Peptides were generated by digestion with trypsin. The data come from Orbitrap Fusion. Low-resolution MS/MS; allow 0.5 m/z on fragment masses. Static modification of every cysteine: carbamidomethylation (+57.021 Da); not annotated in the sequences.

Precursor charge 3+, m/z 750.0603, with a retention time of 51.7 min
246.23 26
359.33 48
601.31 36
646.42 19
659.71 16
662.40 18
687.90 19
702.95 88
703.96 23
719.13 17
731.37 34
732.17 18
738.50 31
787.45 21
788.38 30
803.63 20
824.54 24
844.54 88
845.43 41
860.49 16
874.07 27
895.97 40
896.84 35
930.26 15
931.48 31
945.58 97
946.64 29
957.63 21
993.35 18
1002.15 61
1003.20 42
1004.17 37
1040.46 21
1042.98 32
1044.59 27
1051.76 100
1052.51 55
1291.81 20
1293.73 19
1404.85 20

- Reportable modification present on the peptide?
  Nope.

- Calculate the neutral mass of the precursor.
  Applying (m/z − 1.00728) × 3 yields 2247.159 Da.

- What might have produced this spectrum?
  GIAMEVSTAASCLIGGSNAVIVK
Estimated probability: 99%

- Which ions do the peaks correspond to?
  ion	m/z
y2	246.23
y3	359.33
y8	787.45
y9	844.54
y10	957.63
y13²⁺	659.71
y17²⁺	824.54
y18²⁺	874.07
b6	601.31
b9	860.49
b10	931.48
b13²⁺	646.42
b14	1404.85
b14²⁺	702.95
b15²⁺	731.37
b17²⁺	803.63
b19²⁺	895.97
b20²⁺	945.58
b21²⁺	1002.15
b22²⁺	1051.76
y9+i	845.43

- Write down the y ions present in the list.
  y2, y3, y8, y9, y10, y13, y17 and y18.